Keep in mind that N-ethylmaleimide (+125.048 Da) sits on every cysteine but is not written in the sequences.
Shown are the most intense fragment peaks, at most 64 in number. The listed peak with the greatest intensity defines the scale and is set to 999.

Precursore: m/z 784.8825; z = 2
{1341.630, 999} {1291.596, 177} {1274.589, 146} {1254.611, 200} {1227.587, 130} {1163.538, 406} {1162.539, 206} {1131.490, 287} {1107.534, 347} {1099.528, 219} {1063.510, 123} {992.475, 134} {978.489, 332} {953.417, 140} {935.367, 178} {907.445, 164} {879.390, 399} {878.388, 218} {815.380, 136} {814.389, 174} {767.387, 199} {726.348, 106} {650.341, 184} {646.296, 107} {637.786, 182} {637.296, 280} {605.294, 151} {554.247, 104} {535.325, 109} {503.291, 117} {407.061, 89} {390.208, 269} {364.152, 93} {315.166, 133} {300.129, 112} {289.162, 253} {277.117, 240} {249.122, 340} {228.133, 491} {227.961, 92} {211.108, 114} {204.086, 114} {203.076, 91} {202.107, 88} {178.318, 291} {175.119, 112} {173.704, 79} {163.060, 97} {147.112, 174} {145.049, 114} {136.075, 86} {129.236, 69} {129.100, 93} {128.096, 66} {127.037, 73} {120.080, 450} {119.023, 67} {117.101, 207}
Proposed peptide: VQSFEAQEDQLFK 0.99
Modified residues: none | Molecular formula: C70H105N17O24 | Calculated monoisotopic mass: 1567.7518 Da | Precursor mass error: -0.9 ppm | Backbone bonds with an ion: 8 of 12 | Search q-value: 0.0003 | Precursor neutral mass: 1567.750 Da | Residues whose order the peaks leave open: V1-Q2, Q7-E8, Q10-F12
Marked peaks: {"imm. F": 120.080, "y1+": 147.112, "b2-NH3+": 211.108, "b2+": 228.133, "b3+": 315.166, "internal SFE": 364.152, "y4+": 535.325, "y5+": 650.341, "y12-H2O++": 726.348, "y7+": 907.445, "y8+": 978.489, "y9+": 1107.534, "y10+": 1254.611, "y11+": 1341.630}
Probably mixed in: FEQGNLCM(ox)LTGGR [z=2] - y1+ 175.119, b2+ 277.117, y3+ 289.162, y4+ 390.208, y5+ 503.291, y7+ 878.388, y10+ 1162.539

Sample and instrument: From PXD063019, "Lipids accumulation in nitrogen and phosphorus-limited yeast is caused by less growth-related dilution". Species listed for the study: Yarrowia lipolytica and Rhodotorula toruloides. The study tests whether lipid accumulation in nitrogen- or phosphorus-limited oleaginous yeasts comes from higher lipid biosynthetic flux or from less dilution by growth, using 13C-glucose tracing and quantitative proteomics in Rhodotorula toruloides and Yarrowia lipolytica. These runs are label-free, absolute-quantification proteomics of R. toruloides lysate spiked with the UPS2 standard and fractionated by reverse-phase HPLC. Conditions of this sample: strain: IFO0880; material: cells; method: label-free data-dependent acquisition, Orbitrap Fusion Lumos. The proteins underwent trypsin digestion. Fragmentation used: HCD.